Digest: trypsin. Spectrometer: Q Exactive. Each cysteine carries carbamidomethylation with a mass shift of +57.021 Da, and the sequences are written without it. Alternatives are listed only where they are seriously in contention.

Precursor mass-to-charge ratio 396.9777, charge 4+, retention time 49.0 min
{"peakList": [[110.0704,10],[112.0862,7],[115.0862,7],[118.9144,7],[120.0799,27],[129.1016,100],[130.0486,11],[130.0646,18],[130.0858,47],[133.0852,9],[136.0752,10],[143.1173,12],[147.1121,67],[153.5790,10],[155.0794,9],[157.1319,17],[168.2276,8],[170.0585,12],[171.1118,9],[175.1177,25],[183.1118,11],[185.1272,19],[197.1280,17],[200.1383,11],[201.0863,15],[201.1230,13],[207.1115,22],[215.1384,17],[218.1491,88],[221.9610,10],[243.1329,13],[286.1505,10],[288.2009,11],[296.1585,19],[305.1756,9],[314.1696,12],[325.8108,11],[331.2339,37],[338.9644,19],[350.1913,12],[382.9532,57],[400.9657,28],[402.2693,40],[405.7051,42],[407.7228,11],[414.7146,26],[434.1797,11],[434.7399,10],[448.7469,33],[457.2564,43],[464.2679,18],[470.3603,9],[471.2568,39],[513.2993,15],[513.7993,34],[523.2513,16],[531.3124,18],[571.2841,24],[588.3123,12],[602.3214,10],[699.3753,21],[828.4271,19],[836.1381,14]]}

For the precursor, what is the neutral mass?
It comes to 1583.882 Da, via (m/z − 1.00728) × 4.

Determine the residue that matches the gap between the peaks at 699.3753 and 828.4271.
The step is 129.0518; glutamate (E) has residue mass 129.0426 and matches it.

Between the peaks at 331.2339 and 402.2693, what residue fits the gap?
Observed difference: 71.0354. Matching residue: alanine (A). Residue mass: 71.0371.

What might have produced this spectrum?
VAREDKEILEALAK (0.99)

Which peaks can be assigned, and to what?
112.0862 is R-NH3 immonium; 129.1016 is y1-H2O; 130.0858 is y1-NH3; 143.1173 is a2; 147.1121 is y1; 157.1319 is int(AL-CO); 171.1118 is b2; 185.1272 is int(AL); 200.1383 is y2-H2O; 201.0863 is int(EA); 201.1230 is y2-NH3; 215.1384 is int(EI-CO); 218.1491 is y2; 243.1329 is int(EI); 286.1505 is int(RE); 296.1585 is int(LEA-H2O); 314.1696 is int(LEA); 331.2339 is y3; 350.1913 is b6 2+; 402.2693 is y4; 405.7051 is b7-H2O 2+; 414.7146 is b7 2+; 471.2568 is b8 2+; 513.2993 is y5-H2O; 531.3124 is y5; 571.2841 is b5; 699.3753 is b6; 828.4271 is b7

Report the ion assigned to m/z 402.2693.
The peak at m/z 402.2693 belongs to y4, i.e. the last 4 residues (ALAK), charge 1+.

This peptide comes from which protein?
Peroxiredoxin (bcp2, A0A0K2GIB3), residues 141 to 154.

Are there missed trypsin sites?
The sequence shows 2: after R3 and K6.